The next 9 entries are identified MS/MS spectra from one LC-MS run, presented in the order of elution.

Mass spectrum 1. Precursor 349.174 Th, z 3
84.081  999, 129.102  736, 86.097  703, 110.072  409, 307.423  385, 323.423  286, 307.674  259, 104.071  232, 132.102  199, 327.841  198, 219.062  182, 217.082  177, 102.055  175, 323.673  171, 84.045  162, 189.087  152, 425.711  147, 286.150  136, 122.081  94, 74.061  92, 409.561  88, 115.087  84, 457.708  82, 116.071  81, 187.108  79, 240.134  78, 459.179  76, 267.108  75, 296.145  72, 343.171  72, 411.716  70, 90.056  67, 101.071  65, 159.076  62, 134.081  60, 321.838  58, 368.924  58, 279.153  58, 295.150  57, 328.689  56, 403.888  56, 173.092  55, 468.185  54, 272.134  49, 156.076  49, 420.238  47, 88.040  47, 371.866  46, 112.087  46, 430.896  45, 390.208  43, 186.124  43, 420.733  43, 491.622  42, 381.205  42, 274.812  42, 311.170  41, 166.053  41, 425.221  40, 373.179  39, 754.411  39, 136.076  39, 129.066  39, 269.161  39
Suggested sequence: RESKM(ox)EHL
Confidence: 85%
Annotated peaks:
y(1): 132.102
y(2): 269.161
b(2): 286.150
b(3): 373.179
b(7)(2+): 457.708
prec-CH4SO(3+): 327.841
prec-H2O(3+): 343.171
imm E-H2O: 84.045
imm K-NH3: 84.081
imm L/I: 86.097
imm E: 102.055
imm H: 110.072
imm R-NH3: 112.087

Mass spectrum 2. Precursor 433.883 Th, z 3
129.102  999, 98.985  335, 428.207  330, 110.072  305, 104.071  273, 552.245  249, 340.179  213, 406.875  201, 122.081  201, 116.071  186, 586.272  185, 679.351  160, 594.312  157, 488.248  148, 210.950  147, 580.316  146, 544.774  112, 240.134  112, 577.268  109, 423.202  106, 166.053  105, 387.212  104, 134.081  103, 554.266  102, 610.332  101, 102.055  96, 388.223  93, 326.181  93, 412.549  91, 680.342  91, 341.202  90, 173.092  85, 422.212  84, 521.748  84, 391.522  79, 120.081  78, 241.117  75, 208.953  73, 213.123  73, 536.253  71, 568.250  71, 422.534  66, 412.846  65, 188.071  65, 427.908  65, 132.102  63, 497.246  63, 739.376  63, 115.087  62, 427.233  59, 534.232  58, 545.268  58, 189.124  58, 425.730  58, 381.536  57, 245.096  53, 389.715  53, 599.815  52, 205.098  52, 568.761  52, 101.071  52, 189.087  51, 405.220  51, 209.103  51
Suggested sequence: KEFNTKETRM(ox)
Confidence: 99%
Annotated peaks:
y(1): 166.053
y(3): 423.202
y(4): 552.245
y(5): 680.342
y(8)(2+): 521.748
y(9)(2+): 586.272
b(3): 405.220
y(4)-CH4SO: 488.248
y(4)-H2O: 534.232
y(9)-H2O(2+): 577.268
b(2)-H2O: 240.134
b(2)-NH3: 241.117
prec-CH4SO(3+): 412.549
prec-NH3(3+): 428.207
imm E: 102.055
imm F: 120.081

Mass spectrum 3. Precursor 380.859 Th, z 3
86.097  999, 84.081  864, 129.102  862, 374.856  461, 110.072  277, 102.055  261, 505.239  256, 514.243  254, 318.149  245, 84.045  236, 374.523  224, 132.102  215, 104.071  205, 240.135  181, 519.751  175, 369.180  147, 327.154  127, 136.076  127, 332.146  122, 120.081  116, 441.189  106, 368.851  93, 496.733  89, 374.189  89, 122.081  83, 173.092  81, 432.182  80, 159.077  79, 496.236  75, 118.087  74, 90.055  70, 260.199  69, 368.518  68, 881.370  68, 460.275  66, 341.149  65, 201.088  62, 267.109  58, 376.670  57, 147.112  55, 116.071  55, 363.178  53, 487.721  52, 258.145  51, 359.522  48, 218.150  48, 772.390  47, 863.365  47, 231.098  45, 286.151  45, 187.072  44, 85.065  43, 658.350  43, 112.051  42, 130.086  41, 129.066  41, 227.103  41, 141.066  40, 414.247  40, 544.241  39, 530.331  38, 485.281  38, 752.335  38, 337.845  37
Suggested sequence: EEREHAEKL
Confidence: 99%
Annotated peaks:
y(1): 132.102
y(2): 260.199
y(4): 460.275
y(8)(3+): 337.845
b(4): 544.241
b(5)(2+): 341.149
b(6): 752.335
b(6)(2+): 376.670
b(7): 881.370
b(7)(2+): 441.189
b(8)(2+): 505.239
b(5)-H2O(2+): 332.146
b(7)-H2O: 863.365
b(7)-H2O(2+): 432.182
b(8)-H2O(2+): 496.236
b(8)-NH3(2+): 496.733
a(1): 102.055
a(2): 231.098
prec-H2O(3+): 374.856
imm E-H2O: 84.045
imm K-NH3: 84.081
imm L/I: 86.097
imm H: 110.072

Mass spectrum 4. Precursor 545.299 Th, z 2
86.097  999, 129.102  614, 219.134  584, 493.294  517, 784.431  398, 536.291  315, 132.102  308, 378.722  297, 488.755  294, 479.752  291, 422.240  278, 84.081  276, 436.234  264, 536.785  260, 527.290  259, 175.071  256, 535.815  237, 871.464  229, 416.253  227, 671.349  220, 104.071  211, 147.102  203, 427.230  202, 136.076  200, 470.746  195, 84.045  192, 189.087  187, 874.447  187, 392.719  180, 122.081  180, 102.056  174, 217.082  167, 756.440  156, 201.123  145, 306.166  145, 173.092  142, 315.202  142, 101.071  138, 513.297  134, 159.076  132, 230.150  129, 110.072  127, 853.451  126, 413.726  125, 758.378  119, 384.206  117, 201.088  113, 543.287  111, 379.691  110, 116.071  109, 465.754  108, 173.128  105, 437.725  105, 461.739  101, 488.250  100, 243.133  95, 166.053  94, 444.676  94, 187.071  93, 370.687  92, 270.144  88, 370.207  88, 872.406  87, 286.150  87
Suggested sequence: REKEQLSSL
Confidence: 99%
Annotated peaks:
y(1): 132.102
y(2): 219.134
y(3): 306.166
b(2): 286.150
b(4): 543.287
b(5): 671.349
b(6): 784.431
b(6)(2+): 392.719
b(7): 871.464
b(7)(2+): 436.234
b(8)(2+): 479.752
y(2)-H2O: 201.123
b(6)-NH3(2+): 384.206
b(7)-H2O: 853.451
b(7)-H2O(2+): 427.230
b(8)-H2O(2+): 470.746
a(6): 756.440
prec-H2O(2+): 536.291
prec-NH3(2+): 536.785
imm E-H2O: 84.045
imm K-NH3: 84.081
imm L/I: 86.097
imm Q: 101.071
imm E: 102.056

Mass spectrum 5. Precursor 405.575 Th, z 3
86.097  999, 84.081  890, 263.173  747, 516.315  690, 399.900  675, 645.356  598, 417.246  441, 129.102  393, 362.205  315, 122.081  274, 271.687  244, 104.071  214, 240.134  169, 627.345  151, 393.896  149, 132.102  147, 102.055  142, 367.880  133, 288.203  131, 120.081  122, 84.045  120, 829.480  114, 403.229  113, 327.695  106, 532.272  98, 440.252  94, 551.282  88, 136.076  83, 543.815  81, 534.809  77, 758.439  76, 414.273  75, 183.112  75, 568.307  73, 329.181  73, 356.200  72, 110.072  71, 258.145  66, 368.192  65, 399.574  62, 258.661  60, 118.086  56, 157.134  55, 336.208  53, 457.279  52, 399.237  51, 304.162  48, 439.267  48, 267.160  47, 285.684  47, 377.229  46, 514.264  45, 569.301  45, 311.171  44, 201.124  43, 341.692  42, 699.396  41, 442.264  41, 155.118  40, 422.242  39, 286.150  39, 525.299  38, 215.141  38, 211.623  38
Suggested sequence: KEKAIEVERI
Confidence: 99%
Annotated peaks:
y(1): 132.102
y(2): 288.203
y(3): 417.246
y(4): 516.315
y(4)(2+): 258.661
y(5): 645.356
y(6): 758.439
y(7): 829.480
y(9)(2+): 543.815
b(2): 258.145
b(4): 457.279
b(5)(2+): 285.684
y(3)-H2O: 399.237
y(5)-H2O: 627.345
y(9)-H2O(2+): 534.809
b(2)-H2O: 240.134
b(4)-H2O: 439.267
b(4)-NH3: 440.252
b(6)-NH3(2+): 341.692
prec-H2O(3+): 399.574
prec-NH3(3+): 399.900
internal-ER: 286.150
internal-EKA-H2O: 311.171
internal-EKA: 329.181
internal-EKAI: 442.264
internal-EVER: 514.264
imm E-H2O: 84.045
imm K-NH3: 84.081
imm L/I: 86.097
imm E: 102.055

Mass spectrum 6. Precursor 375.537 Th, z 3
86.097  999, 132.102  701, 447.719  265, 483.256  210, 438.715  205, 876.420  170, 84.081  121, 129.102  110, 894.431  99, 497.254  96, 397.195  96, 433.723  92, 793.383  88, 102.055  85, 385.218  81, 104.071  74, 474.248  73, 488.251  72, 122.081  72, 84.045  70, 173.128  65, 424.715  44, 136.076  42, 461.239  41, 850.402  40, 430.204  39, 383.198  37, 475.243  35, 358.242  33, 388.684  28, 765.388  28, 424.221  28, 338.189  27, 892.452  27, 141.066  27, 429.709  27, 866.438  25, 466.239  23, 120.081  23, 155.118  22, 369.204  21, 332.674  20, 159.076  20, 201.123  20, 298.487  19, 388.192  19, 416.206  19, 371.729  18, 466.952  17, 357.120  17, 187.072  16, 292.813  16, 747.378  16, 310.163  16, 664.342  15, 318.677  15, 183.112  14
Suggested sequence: KERSYETVL
Confidence: 95%
Annotated peaks:
y(1): 132.102
b(5): 664.342
b(5)(2+): 332.674
b(6): 793.383
b(6)(2+): 397.195
b(7): 894.431
b(7)(2+): 447.719
b(8)(2+): 497.254
b(6)-H2O(2+): 388.192
b(6)-NH3(2+): 388.684
b(7)-H2O: 876.420
b(7)-H2O(2+): 438.715
b(8)-H2O(2+): 488.251
a(6): 765.388
a(7): 866.438
internal-TV-CO: 173.128
internal-TV-H2O: 183.112
internal-TV: 201.123
imm E-H2O: 84.045
imm K-NH3: 84.081
imm L/I: 86.097
imm E: 102.055
imm Y: 136.076

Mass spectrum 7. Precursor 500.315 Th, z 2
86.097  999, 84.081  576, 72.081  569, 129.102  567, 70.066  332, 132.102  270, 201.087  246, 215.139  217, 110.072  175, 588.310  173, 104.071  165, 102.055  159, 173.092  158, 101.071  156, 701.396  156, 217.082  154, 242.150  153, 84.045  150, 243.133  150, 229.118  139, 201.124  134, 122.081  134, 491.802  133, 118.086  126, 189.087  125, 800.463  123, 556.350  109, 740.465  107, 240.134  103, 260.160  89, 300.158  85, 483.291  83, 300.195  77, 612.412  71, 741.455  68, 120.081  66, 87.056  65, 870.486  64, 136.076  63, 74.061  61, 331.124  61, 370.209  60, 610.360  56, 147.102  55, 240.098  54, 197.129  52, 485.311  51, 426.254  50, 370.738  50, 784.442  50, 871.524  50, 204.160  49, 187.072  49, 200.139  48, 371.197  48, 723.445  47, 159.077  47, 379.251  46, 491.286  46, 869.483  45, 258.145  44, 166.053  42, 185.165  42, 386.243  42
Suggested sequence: KEKLIQQL
Confidence: 99%
Annotated peaks:
y(1): 132.102
y(2): 260.160
y(7): 871.524
b(2): 258.145
b(3): 386.243
b(5): 612.412
b(6): 740.465
b(6)(2+): 370.738
y(2)-H2O: 242.150
y(2)-NH3: 243.133
y(3)-H2O: 370.209
y(3)-NH3: 371.197
y(4)-H2O: 483.291
b(2)-H2O: 240.134
b(6)-NH3: 723.445
b(7)-NH3(2+): 426.254
prec-NH3(2+): 491.802
imm E-H2O: 84.045
imm K-NH3: 84.081
imm L/I: 86.097
imm Q: 101.071
imm E: 102.055
Likely interfering peptide: AEVINAREV (2+), giving y(1) 118.086, b(2) 201.087, b(3) 300.158, y(5) 588.310, y(6) 701.396, y(7) 800.463

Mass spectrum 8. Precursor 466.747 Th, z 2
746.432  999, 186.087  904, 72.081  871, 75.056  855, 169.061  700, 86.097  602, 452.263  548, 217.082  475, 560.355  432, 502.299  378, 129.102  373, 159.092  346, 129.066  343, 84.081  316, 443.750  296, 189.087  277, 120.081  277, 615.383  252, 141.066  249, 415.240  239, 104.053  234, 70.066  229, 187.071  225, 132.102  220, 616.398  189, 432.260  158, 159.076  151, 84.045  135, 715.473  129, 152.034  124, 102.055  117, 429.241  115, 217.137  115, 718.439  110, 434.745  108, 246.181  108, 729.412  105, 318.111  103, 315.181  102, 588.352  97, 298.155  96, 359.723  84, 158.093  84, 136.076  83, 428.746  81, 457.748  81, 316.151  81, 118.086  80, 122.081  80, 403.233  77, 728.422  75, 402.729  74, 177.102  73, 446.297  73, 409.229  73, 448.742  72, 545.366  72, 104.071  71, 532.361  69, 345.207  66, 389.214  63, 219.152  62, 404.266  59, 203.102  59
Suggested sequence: GEMIIDRV
Confidence: 99%
Annotated peaks:
y(1): 118.086
y(3): 389.214
y(4): 502.299
y(5): 615.383
b(2): 187.071
b(3): 318.111
b(2)-H2O: 169.061
a(2): 159.076
imm V: 72.081
imm E-H2O: 84.045
imm L/I: 86.097
imm E: 102.055
imm M: 104.053

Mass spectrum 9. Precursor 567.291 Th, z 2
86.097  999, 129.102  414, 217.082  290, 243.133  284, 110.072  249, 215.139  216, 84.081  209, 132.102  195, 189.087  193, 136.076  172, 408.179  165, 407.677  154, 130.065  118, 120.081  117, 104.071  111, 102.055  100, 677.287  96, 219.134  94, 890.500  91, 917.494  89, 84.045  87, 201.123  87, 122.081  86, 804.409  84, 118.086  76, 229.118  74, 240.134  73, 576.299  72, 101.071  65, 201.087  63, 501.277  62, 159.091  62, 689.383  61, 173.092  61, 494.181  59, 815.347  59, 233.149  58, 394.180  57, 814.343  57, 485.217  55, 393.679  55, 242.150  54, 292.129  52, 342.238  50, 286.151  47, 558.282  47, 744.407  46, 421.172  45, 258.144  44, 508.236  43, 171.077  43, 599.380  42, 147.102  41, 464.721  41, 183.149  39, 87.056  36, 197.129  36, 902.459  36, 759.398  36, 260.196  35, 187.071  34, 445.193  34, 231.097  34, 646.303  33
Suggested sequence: SELDLSDNKL
Confidence: 99%
Annotated peaks:
y(1): 132.102
y(2): 260.196
y(5): 576.299
y(6): 689.383
y(7): 804.409
y(8): 917.494
b(2): 217.082
b(4): 445.193
b(5): 558.282
a(2): 189.087
imm E-H2O: 84.045
imm K-NH3: 84.081
imm L/I: 86.097
imm N: 87.056
imm E: 102.055

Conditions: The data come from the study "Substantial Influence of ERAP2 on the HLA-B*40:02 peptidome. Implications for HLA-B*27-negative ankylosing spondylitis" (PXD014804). Sample from Homo sapiens. Conditions of this sample: strain: HMy2.C1R transfected with HLA-B*40:02; material: B lymphoblastoid cells; extract: HLA class I-bound peptides (W6/32 immunoaffinity, acid elution). Which protease was used? None; the peptides were measured undigested. Instrument: Q Exactive, HCD.